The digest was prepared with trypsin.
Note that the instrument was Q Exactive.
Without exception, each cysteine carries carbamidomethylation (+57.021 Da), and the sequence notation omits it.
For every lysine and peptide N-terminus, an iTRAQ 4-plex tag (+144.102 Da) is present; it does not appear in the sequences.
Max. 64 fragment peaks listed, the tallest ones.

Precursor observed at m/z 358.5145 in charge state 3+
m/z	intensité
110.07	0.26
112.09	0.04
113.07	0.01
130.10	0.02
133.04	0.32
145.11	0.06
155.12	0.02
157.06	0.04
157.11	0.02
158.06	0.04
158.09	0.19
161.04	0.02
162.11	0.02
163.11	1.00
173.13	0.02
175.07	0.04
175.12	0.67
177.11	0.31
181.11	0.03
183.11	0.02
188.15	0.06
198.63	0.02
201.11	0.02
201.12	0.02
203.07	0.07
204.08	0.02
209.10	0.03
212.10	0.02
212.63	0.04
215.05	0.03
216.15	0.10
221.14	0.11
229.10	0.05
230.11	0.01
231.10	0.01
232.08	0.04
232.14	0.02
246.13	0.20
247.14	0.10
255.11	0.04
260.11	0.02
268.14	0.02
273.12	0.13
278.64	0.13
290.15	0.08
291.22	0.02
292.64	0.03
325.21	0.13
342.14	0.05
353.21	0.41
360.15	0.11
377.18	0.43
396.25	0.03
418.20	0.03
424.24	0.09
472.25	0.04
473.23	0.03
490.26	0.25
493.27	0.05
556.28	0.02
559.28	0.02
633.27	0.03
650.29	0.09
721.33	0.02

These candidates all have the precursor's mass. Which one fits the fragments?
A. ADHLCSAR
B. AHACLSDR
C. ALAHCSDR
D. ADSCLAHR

Best fit: B

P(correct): 0.99
Marked peaks: 175.12: y1 | 290.15: y2 | 377.18: y3 | 490.26: y4 | 650.29: y5 | 721.33: y6 | 216.15: b1 | 353.21: b2 | 177.11: b2++ | 424.24: b3 | 212.63: b3++ | 292.64: b4++ | 157.11: y1-H2O | 158.09: y1-NH3 | 273.12: y2-NH3 | 360.15: y3-NH3 | 472.25: y4-H2O | 473.23: y4-NH3 | 633.27: y5-NH3 | 188.15: a1 | 325.21: a2 | 396.25: a3 | 173.13: internal-LS-CO | 175.07: internal-SD-CO | 181.11: internal-HA-CO | 183.11: internal-LS-H2O | 201.12: internal-LS | 203.07: internal-SD | 204.08: internal-AC-CO | 209.10: internal-HA | 232.08: internal-AC | 110.07: imm(H) | 112.09: imm(R-NH3) | 133.04: imm(C(cam)) | 145.11: cleaved tag